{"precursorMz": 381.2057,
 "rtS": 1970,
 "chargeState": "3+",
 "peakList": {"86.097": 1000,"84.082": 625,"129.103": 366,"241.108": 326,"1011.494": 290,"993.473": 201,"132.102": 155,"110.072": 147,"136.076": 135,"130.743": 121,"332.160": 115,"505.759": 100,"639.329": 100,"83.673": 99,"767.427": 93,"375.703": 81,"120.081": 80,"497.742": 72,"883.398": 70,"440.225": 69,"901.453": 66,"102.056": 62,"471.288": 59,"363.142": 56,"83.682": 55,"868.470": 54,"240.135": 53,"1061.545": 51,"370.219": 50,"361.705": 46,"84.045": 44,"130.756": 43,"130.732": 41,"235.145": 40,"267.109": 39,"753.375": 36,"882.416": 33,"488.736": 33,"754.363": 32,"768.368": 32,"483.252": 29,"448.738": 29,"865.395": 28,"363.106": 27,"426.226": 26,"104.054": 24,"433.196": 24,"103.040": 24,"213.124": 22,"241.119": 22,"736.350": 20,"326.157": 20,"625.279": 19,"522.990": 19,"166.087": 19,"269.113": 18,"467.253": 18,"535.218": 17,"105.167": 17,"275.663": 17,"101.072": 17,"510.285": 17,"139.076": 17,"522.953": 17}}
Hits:
#1 KEKMIHENL [0.90]
Calculated monoisotopic mass: 1140.5961 Da; Matched intensity: 48%; Backbone bonds with an ion: 3 of 8; Source protein: Nucleolus and neural progenitor protein (NEPRO, Q6NW34); Residues: 519-527; Organism: Homo sapiens; Neutral mass: 1140.595 Da
Fragment ions:
* 84.05 = imm(E-H2O)
* 84.08 = imm(K-NH3)
* 86.10 = imm(L/I)
* 102.06 = imm(E)
* 104.05 = imm(M)
* 110.07 = imm(H)
* 132.10 = y1
* 240.14 = b2-H2O
* 241.12 = b2-NH3
* 375.70 = b6-NH3(2+)
* 440.23 = b7-NH3(2+)
* 448.74 = b7(2+)
* 505.76 = b8(2+)
* 510.29 = KMIH internal
* 767.43 = b6
* 993.47 = b8-NH3

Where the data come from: Species: Homo sapiens. Recorded for this sample: material: lung tumor tissue; clinical group: non-small cell lung carcinoma; extract: MHC class I immunoprecipitation (W6/32), eluted peptides. These are peptides measured without any protease digest. The instrument in this experiment was orbitrap.